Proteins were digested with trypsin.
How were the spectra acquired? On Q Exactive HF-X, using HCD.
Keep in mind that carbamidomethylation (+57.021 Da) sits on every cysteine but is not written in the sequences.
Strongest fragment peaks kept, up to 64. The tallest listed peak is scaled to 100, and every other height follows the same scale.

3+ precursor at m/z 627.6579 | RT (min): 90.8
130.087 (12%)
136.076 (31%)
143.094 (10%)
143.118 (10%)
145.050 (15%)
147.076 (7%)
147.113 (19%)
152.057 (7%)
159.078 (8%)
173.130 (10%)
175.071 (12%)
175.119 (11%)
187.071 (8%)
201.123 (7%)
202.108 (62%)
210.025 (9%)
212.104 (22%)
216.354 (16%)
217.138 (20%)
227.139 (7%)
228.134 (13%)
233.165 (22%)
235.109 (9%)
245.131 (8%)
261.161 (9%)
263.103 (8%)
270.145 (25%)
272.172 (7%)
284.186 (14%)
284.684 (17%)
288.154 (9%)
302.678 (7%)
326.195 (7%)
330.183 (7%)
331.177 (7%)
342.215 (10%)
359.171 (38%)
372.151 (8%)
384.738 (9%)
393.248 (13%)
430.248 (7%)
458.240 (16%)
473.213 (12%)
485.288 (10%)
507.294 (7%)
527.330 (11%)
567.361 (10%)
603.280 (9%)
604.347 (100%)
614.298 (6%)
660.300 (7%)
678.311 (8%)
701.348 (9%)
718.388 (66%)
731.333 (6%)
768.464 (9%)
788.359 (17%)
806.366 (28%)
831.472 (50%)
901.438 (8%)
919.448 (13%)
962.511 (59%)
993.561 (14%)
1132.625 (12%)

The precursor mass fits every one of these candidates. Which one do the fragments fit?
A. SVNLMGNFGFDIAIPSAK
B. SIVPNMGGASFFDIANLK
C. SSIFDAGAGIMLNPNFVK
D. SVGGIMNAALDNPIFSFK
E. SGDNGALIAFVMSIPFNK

The answer is C. In terms of matched b and y ions, the counts are 1 for A, 2 for B, 14 for C, 1 for D and 2 for E.

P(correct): 0.99
Interpreted peaks: 130.087 y1-NH3+ | 147.076 a2+ | 147.113 y1+ | 159.078 int DA-CO | 173.130 int SI-CO | 175.071 b2+ | 187.071 int DA | 201.123 int SI | 212.104 int NP | 217.138 int IM-CO | 228.134 int LN | 233.165 int IF-CO | 235.109 int FD-CO | 245.131 int IM | 261.161 int IF | 263.103 int FD | 270.145 b3-H2O+ | 288.154 b3+ | 302.678 y5++ | 359.171 int PNF | 393.248 y3+ | 458.240 int PNFV | 473.213 int NPNF | 507.294 y4+ | 603.280 b6-H2O+ | 604.347 y5+ | 660.300 b7-H2O+ | 678.311 b7+ | 718.388 y6+ | 731.333 b8-H2O+ | 788.359 b9-H2O+ | 806.366 b9+ | 831.472 y7+ | 901.438 b10-H2O+ | 919.448 b10+ | 962.511 y8+ | 1132.625 y10+